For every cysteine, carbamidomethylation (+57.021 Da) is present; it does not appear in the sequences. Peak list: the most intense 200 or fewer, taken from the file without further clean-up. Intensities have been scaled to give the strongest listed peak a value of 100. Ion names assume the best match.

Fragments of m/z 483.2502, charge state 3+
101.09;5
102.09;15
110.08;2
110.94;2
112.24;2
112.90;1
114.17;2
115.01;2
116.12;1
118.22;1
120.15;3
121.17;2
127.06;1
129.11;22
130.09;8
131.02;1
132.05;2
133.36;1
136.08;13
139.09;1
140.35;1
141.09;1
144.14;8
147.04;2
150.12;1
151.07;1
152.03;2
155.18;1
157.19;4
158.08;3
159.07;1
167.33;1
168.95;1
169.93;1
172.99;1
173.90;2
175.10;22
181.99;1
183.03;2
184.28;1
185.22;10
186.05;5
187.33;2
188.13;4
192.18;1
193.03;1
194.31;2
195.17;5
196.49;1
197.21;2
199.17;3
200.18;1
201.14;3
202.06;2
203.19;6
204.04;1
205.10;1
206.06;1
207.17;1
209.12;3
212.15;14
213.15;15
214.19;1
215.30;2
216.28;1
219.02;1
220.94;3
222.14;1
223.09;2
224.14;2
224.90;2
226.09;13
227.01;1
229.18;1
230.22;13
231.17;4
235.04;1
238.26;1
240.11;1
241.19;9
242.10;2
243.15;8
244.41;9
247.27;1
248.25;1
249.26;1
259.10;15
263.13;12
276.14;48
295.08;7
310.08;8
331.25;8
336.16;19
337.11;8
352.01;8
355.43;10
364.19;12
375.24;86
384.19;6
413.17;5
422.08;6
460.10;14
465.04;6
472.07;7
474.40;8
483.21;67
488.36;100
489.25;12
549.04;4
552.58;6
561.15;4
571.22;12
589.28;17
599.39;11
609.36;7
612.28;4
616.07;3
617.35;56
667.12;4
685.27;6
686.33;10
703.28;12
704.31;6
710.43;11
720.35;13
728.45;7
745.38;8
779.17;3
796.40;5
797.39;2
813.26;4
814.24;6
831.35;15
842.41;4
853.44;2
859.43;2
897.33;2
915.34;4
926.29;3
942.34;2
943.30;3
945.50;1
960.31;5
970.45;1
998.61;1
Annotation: 175.10: y1, 276.14: y2, 375.24: y3, 488.36: y4, 617.35: y5, 745.38: y6, 859.43: y7, 230.22: b2, 331.25: b3, 460.10: b4, 589.28: b5, 703.28: b6, 831.35: b7, 259.10: y2-17, 599.39: y5-18, 364.19: y6-18^2, 212.15: b2-18, 213.15: b2-17, 571.22: b5-18, 685.27: b6-18, 686.33: b6-17, 101.09: a1, 489.25: y4 13C, 704.31: b6 13C
ID: KTTEENQELVTR - almost certain
Monoisotopic mass: 1446.7314 Da
Error: -1.8 ppm
Backbone bonds with an ion: 10 of 11
Precursor neutral mass: 1446.729 Da

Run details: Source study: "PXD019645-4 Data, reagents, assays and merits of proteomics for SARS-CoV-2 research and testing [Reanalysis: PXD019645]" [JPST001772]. Spectral libraries for DIA and PRM assays of viral proteins were also generated. enzyme=trypsin. Acquired on Orbitrap Fusion Lumos. Fragment masses are of low resolution, good to about 0.5 m/z.